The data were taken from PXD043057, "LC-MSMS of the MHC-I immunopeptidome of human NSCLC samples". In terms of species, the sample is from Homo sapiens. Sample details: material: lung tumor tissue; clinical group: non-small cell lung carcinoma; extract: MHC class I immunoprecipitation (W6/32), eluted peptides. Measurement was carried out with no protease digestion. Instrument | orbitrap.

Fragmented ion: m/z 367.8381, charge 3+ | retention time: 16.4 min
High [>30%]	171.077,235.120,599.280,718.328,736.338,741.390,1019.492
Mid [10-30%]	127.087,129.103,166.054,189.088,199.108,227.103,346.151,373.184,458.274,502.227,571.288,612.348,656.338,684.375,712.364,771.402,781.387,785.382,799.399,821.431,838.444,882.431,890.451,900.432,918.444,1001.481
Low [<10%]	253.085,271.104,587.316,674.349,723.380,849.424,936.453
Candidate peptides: {"HPESERISM[Oxidation]": 0.99}
Formula: C44H72N14O17S; Bond coverage: 4 of 8; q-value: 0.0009; Organism: Homo sapiens; Observed mass: 1100.492 Da
Identified fragments: 166.054 [y1]; 189.088 [y2-CH4SO]; 235.120 [b2]; 253.085 [y2]; 346.151 [b3-H2O]; 373.184 [int(SER)]; 458.274 [y4-CH4SO]; 502.227 [int(ESER)]; 587.316 [y5-CH4SO]; 599.280 [int(PESER)]; 674.349 [y6-CH4SO]; 712.364 [int(PESERI)]; 718.328 [b6-H2O]; 736.338 [b6]; 821.431 [a7]; 849.424 [b7]; 918.444 [b8-H2O]; 936.453 [b8]